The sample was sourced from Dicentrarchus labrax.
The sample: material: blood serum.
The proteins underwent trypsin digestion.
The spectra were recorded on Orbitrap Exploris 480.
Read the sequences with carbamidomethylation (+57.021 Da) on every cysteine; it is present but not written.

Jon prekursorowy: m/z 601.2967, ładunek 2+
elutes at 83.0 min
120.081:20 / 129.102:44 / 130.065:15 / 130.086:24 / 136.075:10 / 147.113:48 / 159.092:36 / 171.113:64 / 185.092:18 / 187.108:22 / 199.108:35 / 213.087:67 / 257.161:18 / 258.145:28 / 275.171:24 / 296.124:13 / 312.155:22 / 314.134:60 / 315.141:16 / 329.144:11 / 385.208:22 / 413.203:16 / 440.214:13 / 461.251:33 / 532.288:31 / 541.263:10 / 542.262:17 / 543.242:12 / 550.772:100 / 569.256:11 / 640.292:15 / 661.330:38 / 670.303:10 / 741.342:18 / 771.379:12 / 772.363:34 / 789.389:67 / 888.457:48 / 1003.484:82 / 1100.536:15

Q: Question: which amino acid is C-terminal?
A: Lysine, symbol K.

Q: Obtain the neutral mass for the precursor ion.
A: 1200.579 Da, calculated as (m/z − 1.00728) × 2.

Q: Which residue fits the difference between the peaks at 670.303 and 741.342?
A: Taking the difference yields 71.039, in agreement with alanine (A), residue mass 71.037.

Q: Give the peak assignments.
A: 147.113 is y1 +K, 275.171 is y2 +Q, 461.251 is y3 +W, 532.288 is y4 +A, 661.330 is y5 +E, 789.389 is y6 +Q, 888.457 is y7 +V, 1003.484 is y8 +D, 1100.536 is y9 +P, 550.772 is y9(2+), 199.108 is b2 +TP, 314.134 is b3 +D, 413.203 is b4 +V, 541.263 is b5 +Q, 670.303 is b6 +E, 741.342 is b7 +A, 129.102 is y1-H2O, 130.086 is y1-NH3, 257.161 is y2-H2O, 258.145 is y2-NH3, 771.379 is y6-H2O, 772.363 is y6-NH3, 542.262 is y9-NH3(2+), 296.124 is b3-H2O, 171.113 is a2, 385.208 is a4, 185.092 is internal PD-CO, 213.087 is internal PD, 312.155 is internal PDV, 329.144 is internal QEA, 440.214 is internal PDVQ, 569.256 is internal PDVQE, 640.292 is internal PDVQEA, 159.092 is W immonium

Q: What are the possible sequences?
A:
#1 TPDVQEAWQK (confidence 0.99)

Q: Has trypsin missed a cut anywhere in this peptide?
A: Missed sites: 0.

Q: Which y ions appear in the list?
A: y1, y2, y3, y4, y5, y6, y7, y8 and y9.

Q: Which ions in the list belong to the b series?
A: b2, b3, b4, b5, b6 and b7.